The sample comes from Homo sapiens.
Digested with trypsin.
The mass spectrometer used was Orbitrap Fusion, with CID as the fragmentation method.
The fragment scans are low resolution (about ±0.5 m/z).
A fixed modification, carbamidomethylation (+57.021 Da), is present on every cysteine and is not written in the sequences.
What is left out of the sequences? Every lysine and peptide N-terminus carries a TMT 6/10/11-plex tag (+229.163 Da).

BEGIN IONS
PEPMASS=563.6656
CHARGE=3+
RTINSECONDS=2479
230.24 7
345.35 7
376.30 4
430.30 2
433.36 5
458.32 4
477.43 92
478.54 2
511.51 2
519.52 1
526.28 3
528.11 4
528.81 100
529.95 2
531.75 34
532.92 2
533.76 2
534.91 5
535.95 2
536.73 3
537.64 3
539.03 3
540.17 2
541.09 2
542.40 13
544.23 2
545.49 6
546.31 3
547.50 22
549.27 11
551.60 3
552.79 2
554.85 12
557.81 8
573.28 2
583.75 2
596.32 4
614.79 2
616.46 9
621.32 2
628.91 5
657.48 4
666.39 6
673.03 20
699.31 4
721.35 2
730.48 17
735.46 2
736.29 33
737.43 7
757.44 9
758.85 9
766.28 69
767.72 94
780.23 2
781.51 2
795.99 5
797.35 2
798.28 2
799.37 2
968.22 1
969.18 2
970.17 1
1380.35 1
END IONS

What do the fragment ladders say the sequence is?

At charge 3+, a precursor m/z of 563.6656 gives a neutral mass of 1687.975 Da.

y ladder, read from the C-terminal end, beginning with water plus a proton (19.018):
y1 376.30: +357.28 = K(+229.16)
y2 433.36: +57.06 = G
y3 596.32: +162.96 = Y
Beyond the last y ion, up to the whole peptide (MH+): 1092.66 = an open gap

b ions in order from the N-terminus, measured from a proton (1.007):
b1 345.35: +344.34 = D with the terminal +229.16
b2 458.32: +112.97 = L/I
b4 736.29: +277.97 = a gap that fits D + Y, or F + M, or M + M(+15.99) (order open)

b 736.29 plus y 596.32 differs from the neutral mass plus two protons by 357.38 = K(+229.16)

Combined: DL[gap 277.97]KYGK. These steps give only the mass of each gap. L stands for leucine or isoleucine, which have the same mass.

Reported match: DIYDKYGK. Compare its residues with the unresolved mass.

277.97 = YD (calculated 278.090)
Total: 1687.975 Da calculated, 1687.975 Da from the precursor.

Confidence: 99%
Assigned peaks:
376.30  y1
433.36  y2
596.32  y3
477.43  y4^2
534.91  y5^2
616.46  y6^2
673.03  y7^2
345.35  b1
458.32  b2
736.29  b4
547.50  b5^2
628.91  b6^2
657.48  b7^2
557.81  precursor-H2O^3
737.43  b4 M+1